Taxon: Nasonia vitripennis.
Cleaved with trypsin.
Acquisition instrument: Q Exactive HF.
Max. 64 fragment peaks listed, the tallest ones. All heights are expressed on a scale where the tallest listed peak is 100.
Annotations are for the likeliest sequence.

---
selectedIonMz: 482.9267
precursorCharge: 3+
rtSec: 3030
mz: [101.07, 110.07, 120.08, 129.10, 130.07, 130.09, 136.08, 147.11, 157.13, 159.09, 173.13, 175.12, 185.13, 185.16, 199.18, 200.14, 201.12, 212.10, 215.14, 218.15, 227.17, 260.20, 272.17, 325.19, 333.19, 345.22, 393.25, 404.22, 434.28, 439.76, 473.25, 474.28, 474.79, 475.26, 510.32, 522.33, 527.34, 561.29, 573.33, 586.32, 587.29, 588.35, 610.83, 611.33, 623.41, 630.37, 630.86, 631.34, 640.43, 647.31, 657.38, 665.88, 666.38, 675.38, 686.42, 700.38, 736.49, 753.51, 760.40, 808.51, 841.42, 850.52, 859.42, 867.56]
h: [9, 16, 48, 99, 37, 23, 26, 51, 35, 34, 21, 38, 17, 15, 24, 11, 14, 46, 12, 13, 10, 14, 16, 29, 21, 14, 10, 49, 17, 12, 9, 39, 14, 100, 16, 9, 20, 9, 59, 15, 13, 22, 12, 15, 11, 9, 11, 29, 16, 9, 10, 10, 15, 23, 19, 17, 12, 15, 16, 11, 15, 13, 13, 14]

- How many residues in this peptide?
  Residue count: 14.

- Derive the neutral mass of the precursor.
  The expression (m/z − 1.00728) × 3 evaluates to 1445.758 Da.

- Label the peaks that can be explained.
  175.12 y1 +R
333.19 y3 +AS
404.22 y4 +A
475.26 y5 +A
588.35 y6 +I
675.38 y7 +S
586.32 b6
841.42 b8-H2O
159.09 Imm-W

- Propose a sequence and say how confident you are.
  GSKAELWSIAAASR (confident)

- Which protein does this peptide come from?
  Enhancer of mRNA-decapping protein 4 (A0A7M7QHE3), residues 193 to 206.

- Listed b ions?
  b6.

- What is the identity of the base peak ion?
  Peak m/z 475.26 -> y5: the last 5 residues (AAASR), charge 1+.

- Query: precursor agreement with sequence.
  The calculated m/z equals 482.9282; accordingly, the error equals -3.0 ppm.